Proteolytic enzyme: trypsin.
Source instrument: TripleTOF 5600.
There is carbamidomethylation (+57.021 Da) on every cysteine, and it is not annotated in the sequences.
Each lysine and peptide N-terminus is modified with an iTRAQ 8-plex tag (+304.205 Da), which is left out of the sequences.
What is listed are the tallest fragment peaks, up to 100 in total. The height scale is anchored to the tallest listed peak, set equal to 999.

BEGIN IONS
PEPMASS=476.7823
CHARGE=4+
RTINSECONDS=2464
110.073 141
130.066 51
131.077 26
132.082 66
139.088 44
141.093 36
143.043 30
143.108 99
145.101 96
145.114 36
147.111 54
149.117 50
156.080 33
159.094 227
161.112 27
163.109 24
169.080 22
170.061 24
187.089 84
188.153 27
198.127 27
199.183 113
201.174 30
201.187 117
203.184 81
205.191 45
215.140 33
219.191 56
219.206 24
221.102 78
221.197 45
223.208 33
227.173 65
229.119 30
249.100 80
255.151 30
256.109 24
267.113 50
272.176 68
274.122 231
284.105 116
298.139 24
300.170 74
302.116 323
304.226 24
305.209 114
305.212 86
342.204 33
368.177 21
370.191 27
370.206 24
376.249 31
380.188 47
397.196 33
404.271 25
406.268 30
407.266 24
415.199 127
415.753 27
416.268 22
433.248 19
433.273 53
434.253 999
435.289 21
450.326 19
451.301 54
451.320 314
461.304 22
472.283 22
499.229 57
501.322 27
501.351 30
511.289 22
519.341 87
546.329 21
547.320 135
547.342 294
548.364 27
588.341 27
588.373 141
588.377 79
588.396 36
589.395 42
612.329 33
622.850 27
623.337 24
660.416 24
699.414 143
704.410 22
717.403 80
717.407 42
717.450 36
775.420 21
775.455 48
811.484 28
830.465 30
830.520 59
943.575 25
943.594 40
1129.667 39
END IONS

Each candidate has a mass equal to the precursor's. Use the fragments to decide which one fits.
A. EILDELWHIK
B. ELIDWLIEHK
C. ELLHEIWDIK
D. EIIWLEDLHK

B (ELIDWLIEHK).

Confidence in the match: 0.99
Peak assignments:
110.07  immonium H
159.09  immonium W
305.21  whole tag
342.20  internal LID
406.27  a1
415.20  internal IDW
415.75  y4++
434.25  b1
451.32  y1
472.28  parent-H2O++++
519.34  a2
547.34  b2
588.38  y2
622.85  y7++
660.42  b3
699.41  y3-H2O
717.41  y3
775.46  b4
830.52  y4
943.59  y5
1129.67  y6